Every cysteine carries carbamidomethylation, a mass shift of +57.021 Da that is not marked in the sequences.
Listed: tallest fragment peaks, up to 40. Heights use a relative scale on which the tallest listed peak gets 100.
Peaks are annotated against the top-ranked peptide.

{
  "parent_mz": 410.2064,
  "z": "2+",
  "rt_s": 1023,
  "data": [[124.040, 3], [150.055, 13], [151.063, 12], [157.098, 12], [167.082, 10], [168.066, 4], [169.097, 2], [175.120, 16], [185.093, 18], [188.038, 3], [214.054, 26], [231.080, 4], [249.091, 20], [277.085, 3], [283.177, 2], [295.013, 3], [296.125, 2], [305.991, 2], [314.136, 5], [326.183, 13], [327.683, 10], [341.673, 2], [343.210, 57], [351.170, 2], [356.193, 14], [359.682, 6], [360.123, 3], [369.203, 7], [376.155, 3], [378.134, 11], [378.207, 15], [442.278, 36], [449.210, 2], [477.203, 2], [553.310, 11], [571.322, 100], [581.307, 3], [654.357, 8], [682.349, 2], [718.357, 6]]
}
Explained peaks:
| m/z | ion |
|---|---|
| 175.120 | y1 +R |
| 343.210 | y3 +PA |
| 442.278 | y4 +V |
| 571.322 | y5 +E |
| 718.357 | y6 +M(+15.99) |
| 359.682 | y6++ |
| 249.091 | b2 +TM(+15.99) |
| 378.134 | b3 +E |
| 477.203 | b4 +V |
| 326.183 | y3-NH3 |
| 553.310 | y5-H2O |
| 654.357 | y6-CH4SO |
| 327.683 | y6-CH4SO++ |
| 351.170 | y6-NH3++ |
| 185.093 | b2-CH4SO |
| 231.080 | b2-H2O |
| 314.136 | b3-CH4SO |
| 360.123 | b3-H2O |
| 449.210 | a4 |
| 378.207 | p-CH4SO++ |
| 169.097 | int(PA) |
| 277.085 | int(M(+15.99)E) |
| 376.155 | int(M(+15.99)EV) |
Likeliest peptide: TM(+15.99)EVPAR [confident]
Mods: oxidation on M2
Molecular formula: C33H58N10O12S
Theoretical neutral mass: 818.3956 Da
Bonds covered: 5 of 6
Neutral mass: 818.398 Da

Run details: Organism(s): Homo sapiens. The protease here was trypsin. These are HCD spectra.